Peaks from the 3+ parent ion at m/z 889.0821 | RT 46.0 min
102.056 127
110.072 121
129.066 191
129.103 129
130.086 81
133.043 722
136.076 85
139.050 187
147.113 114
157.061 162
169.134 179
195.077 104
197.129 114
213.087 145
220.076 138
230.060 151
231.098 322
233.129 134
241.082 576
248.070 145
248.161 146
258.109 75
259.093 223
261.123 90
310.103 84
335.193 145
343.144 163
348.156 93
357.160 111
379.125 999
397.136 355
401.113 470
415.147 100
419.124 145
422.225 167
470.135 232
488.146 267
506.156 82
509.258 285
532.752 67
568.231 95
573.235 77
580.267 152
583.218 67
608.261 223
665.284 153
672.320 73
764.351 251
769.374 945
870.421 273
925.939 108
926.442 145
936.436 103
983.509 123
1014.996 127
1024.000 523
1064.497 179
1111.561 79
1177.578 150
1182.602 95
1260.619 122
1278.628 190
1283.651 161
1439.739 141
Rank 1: EEC[Carbamidomethyl]SIPVC[Carbamidomethyl]GGHGVTAQLTPYSSSTK
Certainty: 0.99
Modified residues: carbamidomethylation on C3 and carbamidomethylation on C8
Bond coverage: 18 of 24
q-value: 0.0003
Protein match: Prothrombin (F2, F7BFJ1)
Location: 180-204
Species: Equus caballus
Stretches of unproven order: P6-V7, C8-H11, G12-V13
What each peak is: y_7 (769.374) | immonium C(cam) (133.043) | b_2-18 (241.082) | y_20^2 (1024.000) | b_3-18 (401.113) | a_2 (231.098) | y_5 (509.258) | y_8 (870.421) | b_4-18 (488.146) | b_2 (259.093) | internal-PVC[Carbamidomethyl]GGH (608.261) | internal-PV-28 (169.134) | y_4 (422.225) | y_12 (1283.651) | internal-C[Carbamidomethyl]S-18 (230.060) | y_2 (248.161) | internal-C[Carbamidomethyl]S (248.070) | y_18^2 13C (926.442) | y_3 (335.193) | b_3 (419.124) | y_14 (1439.739) | internal-C[Carbamidomethyl]S-28 (220.076) | internal-PY-28 (233.129) | y_1-18 (129.103) | a_1 (102.056) | y_20-18^2 (1014.996) | y_9 (983.509) | immonium H (110.072) | y_1 (147.113) | internal-PV (197.129) | internal-PVC[Carbamidomethyl] (357.160) | y_18^2 (925.939) | y_11 (1182.602) | internal-PYS (348.156) | internal-PY (261.123) | immonium Y (136.076) | b_4 (506.156) | y_1-17 (130.086) | y_10 (1111.561) | y_6 (672.320)

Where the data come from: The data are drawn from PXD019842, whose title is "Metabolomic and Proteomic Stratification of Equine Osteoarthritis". This one is from Equus caballus. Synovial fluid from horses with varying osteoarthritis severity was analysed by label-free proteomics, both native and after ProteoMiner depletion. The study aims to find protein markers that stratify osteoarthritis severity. Experimental condition: material: synovial fluid; extract: ProteoMiner depleted. enzyme=trypsin. Instrument for these spectra: Q Exactive.